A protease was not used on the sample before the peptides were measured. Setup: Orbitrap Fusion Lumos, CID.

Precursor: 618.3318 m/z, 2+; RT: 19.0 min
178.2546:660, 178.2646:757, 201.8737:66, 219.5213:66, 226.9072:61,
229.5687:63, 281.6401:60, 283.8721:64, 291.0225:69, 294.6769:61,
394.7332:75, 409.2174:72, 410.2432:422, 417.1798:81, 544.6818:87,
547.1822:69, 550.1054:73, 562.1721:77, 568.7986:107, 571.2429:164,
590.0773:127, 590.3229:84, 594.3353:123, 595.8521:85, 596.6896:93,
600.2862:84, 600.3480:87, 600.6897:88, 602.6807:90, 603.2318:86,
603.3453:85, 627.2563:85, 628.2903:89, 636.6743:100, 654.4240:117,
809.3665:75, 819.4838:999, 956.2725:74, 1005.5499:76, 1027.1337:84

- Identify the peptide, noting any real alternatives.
  VMADPKGKAYR
Reliability: near certain, 99%

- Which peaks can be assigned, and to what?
  409.2174 y3; 410.2432 y7++; 417.1798 b4; 568.7986 y10++; 594.3353 y5; 819.4838 y7; 1005.5499 y9

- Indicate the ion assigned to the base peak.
  That's y7 at m/z 819.4838, in other words the last 7 residues (PKGKAYR), charge 1+.

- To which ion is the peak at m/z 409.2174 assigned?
  Identity of m/z 409.2174: y3 - the last 3 residues (AYR), charge 1+.

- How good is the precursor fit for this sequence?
  The calculated m/z equals 618.3319; accordingly, the error equals -0.1 ppm.